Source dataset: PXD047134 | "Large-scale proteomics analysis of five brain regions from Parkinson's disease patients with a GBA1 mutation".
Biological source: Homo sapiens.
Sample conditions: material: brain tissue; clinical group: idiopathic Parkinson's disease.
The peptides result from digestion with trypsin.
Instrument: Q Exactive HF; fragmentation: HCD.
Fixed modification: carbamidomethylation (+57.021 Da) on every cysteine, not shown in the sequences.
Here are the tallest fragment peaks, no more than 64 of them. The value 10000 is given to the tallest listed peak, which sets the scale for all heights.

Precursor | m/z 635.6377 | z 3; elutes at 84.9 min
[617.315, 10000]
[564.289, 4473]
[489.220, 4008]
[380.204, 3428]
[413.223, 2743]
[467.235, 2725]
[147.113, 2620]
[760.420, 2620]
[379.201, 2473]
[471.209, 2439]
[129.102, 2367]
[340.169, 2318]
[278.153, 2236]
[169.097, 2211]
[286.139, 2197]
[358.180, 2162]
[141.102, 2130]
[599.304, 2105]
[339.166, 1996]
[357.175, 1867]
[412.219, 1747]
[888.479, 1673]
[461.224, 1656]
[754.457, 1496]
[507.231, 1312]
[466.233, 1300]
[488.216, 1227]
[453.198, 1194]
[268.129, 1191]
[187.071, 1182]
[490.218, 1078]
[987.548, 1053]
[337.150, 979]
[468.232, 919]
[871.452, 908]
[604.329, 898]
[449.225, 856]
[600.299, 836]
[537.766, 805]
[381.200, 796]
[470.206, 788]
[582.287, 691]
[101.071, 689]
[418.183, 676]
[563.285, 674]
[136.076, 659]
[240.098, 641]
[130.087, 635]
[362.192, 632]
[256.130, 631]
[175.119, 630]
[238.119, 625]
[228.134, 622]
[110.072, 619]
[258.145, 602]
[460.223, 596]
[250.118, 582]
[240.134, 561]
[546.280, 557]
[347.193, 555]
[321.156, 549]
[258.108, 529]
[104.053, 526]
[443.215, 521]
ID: EQLDIHDSLGSQAYSNK
ID confidence: good, 90%
Elemental formula: C80H125N23O31
Calculated monoisotopic mass: 1903.8912 Da
Explained intensity: 13%
Bond coverage: 5 of 16
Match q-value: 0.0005
Protein match: Dystonin (DST, Q03001)
Organism: Homo sapiens
Order taken from the database: E1-Q2, L3-I5, H6-Q12, Y14-N16
Peak assignments:
147.11 y1
129.10 y1-H2O
599.30 b5
582.29 y5
101.07 imm Q
136.08 imm Y
240.10 b2-H2O
130.09 y1-NH3
256.13 y4^2+
110.07 imm H
258.11 b2